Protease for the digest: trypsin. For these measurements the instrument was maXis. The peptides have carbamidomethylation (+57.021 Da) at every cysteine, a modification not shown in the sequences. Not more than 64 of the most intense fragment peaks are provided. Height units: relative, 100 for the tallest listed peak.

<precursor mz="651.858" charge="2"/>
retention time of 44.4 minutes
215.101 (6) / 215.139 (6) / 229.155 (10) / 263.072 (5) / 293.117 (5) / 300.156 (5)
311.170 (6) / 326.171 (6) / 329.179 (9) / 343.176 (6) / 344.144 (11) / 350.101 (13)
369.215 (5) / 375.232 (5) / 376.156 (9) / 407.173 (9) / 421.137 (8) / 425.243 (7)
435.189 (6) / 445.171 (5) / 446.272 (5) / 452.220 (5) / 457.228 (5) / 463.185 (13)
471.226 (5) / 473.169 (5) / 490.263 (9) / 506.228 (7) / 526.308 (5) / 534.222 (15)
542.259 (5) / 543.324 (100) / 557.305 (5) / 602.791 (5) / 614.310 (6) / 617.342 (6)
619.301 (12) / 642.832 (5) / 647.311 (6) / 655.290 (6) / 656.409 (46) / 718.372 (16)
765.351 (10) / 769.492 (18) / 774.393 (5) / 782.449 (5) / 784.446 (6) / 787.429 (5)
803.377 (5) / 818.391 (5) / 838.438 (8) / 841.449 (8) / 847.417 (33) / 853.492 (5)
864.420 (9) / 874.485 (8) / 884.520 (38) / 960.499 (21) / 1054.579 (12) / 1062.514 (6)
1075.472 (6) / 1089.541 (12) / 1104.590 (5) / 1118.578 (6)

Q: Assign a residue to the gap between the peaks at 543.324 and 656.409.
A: With a residue mass of 113.084, leucine or isoleucine (L/I) matches the gap of 113.085.

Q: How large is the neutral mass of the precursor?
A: With 1.00728 as the proton mass, (m/z − 1.00728) × 2 = 1301.701 Da.

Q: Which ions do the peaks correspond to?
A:
* 350.101 = internal SM(ox)D
* 369.215 = internal IPAS
* 375.232 = y3
* 421.137 = internal ASM(ox)D
* 446.272 = y4
* 463.185 = internal SM(ox)DI
* 506.228 = a5
* 534.222 = b5
* 543.324 = y5
* 647.311 = b6
* 656.409 = y6
* 769.492 = y7
* 884.520 = y8
* 1118.578 = y10

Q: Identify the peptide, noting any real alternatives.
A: IASM(ox)DIIPASLR
Certainty: 0.99

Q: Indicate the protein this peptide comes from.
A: DNA gyrase subunit A, chloroplastic/mitochondrial (GYRA, Q9CAF6), residues 794 to 805 (not unique: other genes encoding it, 1).

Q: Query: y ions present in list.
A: y3, y4, y5, y6, y7, y8 and y10.